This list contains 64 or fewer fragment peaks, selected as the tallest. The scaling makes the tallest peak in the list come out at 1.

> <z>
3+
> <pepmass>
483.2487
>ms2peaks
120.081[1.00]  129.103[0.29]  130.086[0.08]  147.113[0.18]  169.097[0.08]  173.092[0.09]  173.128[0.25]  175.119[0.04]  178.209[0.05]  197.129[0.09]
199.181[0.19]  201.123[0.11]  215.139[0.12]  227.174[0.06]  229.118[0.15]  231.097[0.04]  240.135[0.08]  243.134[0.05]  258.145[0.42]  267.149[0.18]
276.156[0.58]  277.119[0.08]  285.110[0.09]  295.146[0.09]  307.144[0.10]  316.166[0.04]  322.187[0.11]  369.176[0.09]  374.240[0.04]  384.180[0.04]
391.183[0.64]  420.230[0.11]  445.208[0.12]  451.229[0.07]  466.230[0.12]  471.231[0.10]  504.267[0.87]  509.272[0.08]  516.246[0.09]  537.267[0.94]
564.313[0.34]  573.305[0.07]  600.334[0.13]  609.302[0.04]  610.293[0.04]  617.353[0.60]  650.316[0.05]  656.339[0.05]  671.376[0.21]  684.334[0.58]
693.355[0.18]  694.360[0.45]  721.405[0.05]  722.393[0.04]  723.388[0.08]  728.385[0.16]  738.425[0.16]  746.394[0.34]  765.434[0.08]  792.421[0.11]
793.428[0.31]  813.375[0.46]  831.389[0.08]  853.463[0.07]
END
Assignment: EEKPAFEIIDEK
Estimated probability: 99%
Modifications: none
Molecular formula: C65H102N14O23
Calculated monoisotopic mass: 1446.7242 Da
Matched intensity: 69%
Cleavages seen: 6 of 11
Neutral mass: 1446.724 Da
Order taken from the database: E1-F6
Peak identities:
147.113: y1
276.156: y2
391.183: y3
504.267: y4
617.353: y5
746.394: y6
831.389: b7
129.103: y1-H2O
130.086: y1-NH3
258.145: y2-H2O
728.385: y6-H2O
369.176: b3-H2O
466.230: b4-H2O
537.267: b5-H2O
684.334: b6-H2O
813.375: b7-H2O
231.097: a2
169.097: internal-PA
199.181: internal-II-CO
201.123: internal-ID-CO
215.139: internal-EI-CO
227.174: internal-II
229.118: internal-ID
243.134: internal-EI
277.119: internal-FE
316.166: internal-PAF
445.208: internal-PAFE
671.376: internal-PAFEII
120.081: imm. F

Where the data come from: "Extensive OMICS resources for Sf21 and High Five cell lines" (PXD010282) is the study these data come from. Organisms in this study: Spodoptera frugiperda and Trichoplusia ni. The sample: strain: High Five; material: cells; extract: tryptic peptides, high pH reversed-phase prefractionated; method: MaxQuant Andromeda peak list, HCD FTMS. Digest: trypsin. The software merged each recognised isotope cluster into one peak at charge 1.